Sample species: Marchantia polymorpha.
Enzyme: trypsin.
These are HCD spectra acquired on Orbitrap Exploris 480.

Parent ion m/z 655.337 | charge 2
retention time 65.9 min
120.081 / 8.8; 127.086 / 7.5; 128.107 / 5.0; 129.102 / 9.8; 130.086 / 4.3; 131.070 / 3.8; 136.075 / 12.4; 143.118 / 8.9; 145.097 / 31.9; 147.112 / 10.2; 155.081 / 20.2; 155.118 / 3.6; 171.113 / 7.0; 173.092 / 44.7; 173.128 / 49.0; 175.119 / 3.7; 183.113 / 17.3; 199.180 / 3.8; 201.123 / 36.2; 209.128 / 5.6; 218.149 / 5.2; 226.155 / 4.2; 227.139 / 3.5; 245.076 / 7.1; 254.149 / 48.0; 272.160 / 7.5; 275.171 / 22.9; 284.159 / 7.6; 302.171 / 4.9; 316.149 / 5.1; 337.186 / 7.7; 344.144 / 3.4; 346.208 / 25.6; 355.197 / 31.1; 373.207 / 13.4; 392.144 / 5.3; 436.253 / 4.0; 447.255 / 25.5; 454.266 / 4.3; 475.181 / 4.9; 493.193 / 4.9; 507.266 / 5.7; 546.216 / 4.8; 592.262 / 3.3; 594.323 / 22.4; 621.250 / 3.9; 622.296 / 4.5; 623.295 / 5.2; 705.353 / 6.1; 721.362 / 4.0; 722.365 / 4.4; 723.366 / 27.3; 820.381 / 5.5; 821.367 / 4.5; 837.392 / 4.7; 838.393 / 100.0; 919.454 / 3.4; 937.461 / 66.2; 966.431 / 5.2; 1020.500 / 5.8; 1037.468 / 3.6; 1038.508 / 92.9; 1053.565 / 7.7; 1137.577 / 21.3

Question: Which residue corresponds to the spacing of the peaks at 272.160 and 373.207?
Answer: A gap of 101.047 fits threonine (T), residue mass 101.048.

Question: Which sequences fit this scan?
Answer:
1) ATVTVDEFTAGAK: confident, 99%

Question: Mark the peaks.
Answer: 838.393 [y8], 1038.508 [y10], 937.461 [y9], 254.149 [b3-H2O], 173.092 [b2], 201.123 [y2-NH3], 145.097 [a2], 355.197 [b4-H2O], 723.366 [y7], 346.208 [y4], 447.255 [y5], 275.171 [y3], 594.323 [y6], 1137.577 [y11], 155.081 [b2-H2O], 373.207 [b4], 147.112 [y1], 129.102 [y1-H2O], 120.081 [imm F], 284.159 [internal TVT-H2O], 272.160 [b3], 245.076 [internal DE], 705.353 [y7-H2O], 1020.500 [y10-H2O], 820.381 [y8-H2O], 392.144 [internal DEF], 218.149 [y2], 316.149 [internal TVD], 302.171 [internal TVT], 493.193 [internal DEFT], 821.367 [y8-NH3], 130.086 [y1-NH3], 454.266 [b5-H2O], 919.454 [y9-H2O], 344.144 [internal VDE]

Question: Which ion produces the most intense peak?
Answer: m/z 838.393 is assigned as y8, that is, the last 8 residues (DEFTAGAK), charge 1+.

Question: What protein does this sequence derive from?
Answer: Uncharacterized protein (AXG93_461s1220, A0A176VF96), residues 89 to 101 (not unique: other genes encoding it, 1).

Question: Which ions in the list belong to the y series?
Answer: y1, y2, y3, y4, y5, y6, y7, y8, y9, y10 and y11.

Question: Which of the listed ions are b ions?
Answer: b2, b3 and b4.